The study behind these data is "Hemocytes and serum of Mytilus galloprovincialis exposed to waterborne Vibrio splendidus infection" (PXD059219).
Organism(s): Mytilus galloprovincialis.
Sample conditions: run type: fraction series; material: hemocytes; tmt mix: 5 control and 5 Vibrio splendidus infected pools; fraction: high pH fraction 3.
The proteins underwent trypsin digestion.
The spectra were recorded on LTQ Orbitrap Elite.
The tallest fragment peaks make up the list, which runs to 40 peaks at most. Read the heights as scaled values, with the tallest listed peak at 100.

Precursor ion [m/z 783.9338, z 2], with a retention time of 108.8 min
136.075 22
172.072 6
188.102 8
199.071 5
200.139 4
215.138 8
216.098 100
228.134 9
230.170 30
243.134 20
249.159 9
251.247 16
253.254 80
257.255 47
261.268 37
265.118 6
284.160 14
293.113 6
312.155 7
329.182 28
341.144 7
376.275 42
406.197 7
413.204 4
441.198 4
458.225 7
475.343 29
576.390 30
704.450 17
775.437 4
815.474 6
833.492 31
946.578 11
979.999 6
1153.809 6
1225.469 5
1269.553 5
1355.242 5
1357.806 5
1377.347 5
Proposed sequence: TNLEYIEQTVK(+229.16), near certain
Modifications: a TMT 6/10/11-plex tag on K11
Explained intensity: 62%
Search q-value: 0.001
Protein match: C-type lectin domain family 10 member A (MGAL_10B023822, A0A8B6F8K4)
Protein positions: 38-48
Species: Mytilus galloprovincialis
Stretches of unproven order: T1-N2
Identified fragments:
216.10: b2
376.28: y1
833.49: y5
230.17: tag ion
576.39: y3
475.34: y2
329.18: b3
136.08: immonium Y
243.13: internal LE
704.45: y4
946.58: y6
228.13: internal NL
188.10: a2
215.14: internal LE-CO
312.16: b3-NH3
406.20: internal LEY
458.23: b4
293.11: internal EY
265.12: internal EY-CO
815.47: y5-H2O
199.07: b2-NH3
200.14: internal NL-CO
441.20: b4-NH3